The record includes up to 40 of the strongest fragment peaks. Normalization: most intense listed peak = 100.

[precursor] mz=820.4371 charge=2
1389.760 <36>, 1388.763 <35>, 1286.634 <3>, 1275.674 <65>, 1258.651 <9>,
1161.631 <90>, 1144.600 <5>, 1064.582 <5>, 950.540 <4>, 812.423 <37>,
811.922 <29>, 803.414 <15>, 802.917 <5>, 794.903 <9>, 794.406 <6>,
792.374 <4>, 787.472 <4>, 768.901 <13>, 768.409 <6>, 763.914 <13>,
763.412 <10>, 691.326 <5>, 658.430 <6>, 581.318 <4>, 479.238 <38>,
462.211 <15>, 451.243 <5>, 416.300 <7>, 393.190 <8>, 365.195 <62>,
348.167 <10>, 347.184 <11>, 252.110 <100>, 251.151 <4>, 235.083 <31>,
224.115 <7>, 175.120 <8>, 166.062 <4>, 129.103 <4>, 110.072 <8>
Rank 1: NHLNPNYELEKLR
Est. probability: 99%
Formula: C72H114N22O22
Mass error: +7.2 ppm
Matched intensity: 89%
From protein: Methyl-coenzyme M reductase subunit gamma (mcrG, Q6LWZ6)
Residues: 20-32
Species: Methanococcus maripaludis
Measured neutral mass: 1638.860 Da
Fragment assignments:
1389.760 <36> (y11 isotope), 1388.763 <35> (y11), 1286.634 <3> (unknown), 1275.674 <65> (y10), 1258.651 <9> (y10-NH3),
1161.631 <90> (y9), 1144.600 <5> (y9-NH3), 1064.582 <5> (y8), 950.540 <4> (y7), 812.423 <37> (p-NH3++ isotope),
811.922 <29> (p-NH3++), 803.414 <15> (unknown), 802.917 <5> (unknown), 794.903 <9> (unknown), 794.406 <6> (unknown),
792.374 <4> (unknown), 787.472 <4> (y6), 768.901 <13> (unknown), 768.409 <6> (unknown), 763.914 <13> (y12++ isotope),
763.412 <10> (y12++), 691.326 <5> (unknown), 658.430 <6> (y5), 581.318 <4> (y9++), 479.238 <38> (b4),
462.211 <15> (b4-NH3), 451.243 <5> (a4), 416.300 <7> (y3), 393.190 <8> (unknown), 365.195 <62> (b3),
348.167 <10> (b3-NH3), 347.184 <11> (b3-H2O), 252.110 <100> (b2), 251.151 <4> (HL internal), 235.083 <31> (b2-NH3),
224.115 <7> (a2), 175.120 <8> (y1), 166.062 <4> (unknown), 129.103 <4> (unknown), 110.072 <8> (imm H)

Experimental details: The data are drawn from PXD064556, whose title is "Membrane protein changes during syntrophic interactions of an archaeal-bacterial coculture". Species in the dataset: Nitratidesulfovibrio vulgaris str. Hildenborough and Methanococcus maripaludis S2. The sample: material: whole cells; medium: CCMA medium, anaerobic, 37 °C; time: stationary phase. The proteins underwent trypsin digestion. Spectra from Orbitrap Exploris 480, fragmentation method HCD.